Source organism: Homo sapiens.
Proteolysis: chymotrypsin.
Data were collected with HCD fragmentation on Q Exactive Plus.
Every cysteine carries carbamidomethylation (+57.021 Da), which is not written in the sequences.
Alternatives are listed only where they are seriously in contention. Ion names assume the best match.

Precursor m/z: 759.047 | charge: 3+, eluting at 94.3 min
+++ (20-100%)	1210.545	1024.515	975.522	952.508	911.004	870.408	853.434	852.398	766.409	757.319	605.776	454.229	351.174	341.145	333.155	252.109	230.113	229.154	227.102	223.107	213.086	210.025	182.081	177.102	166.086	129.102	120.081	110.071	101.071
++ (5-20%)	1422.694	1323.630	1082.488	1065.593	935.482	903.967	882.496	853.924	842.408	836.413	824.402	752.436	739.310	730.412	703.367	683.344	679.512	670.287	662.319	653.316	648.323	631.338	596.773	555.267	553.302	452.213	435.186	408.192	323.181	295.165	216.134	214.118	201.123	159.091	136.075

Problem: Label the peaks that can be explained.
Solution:
166.09  y1 +F
223.11  y2 +G
452.21  y4 +TQ
766.41  y7 +KSV
853.43  y8 +S
952.51  y9 +V
1065.59  y10 +L
703.37  y13++ +PDQ
252.11  b3 +GGH
351.17  b4 +V
555.27  b6 +GF
670.29  b7 +D
757.32  b8 +S
870.41  b9 +L
1082.49  b11 +PD
1210.55  b12 +Q
605.78  b12++
1323.63  b13 +L
662.32  b13++
1422.69  b14 +V
333.16  y3-H2O
435.19  y4-NH3
836.41  y8-NH3
935.48  y9-NH3
739.31  b8-H2O
852.40  b9-H2O
596.77  b12-H2O++
653.32  b13-H2O++
853.92  b17-H2O++
323.18  a4
842.41  a9
201.12  int SL
213.09  int PD
216.13  int SK
230.11  int TQ
341.15  int PDQ
454.23  int LPDQ
101.07  imm(Q)
110.07  imm(H)
120.08  imm(F)

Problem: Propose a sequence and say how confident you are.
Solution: GGHVGFDSLPDQLVSKSVTQGF
Est. probability: 99%
Alternative assignments: nothing close

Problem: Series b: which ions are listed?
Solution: b3, b4, b6, b7, b8, b9, b11, b12, b13 and b14.

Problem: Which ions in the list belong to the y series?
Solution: y1, y2, y4, y7, y8, y9, y10 and y13.

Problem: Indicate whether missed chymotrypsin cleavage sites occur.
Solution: Yes, 2: after F6 and L13.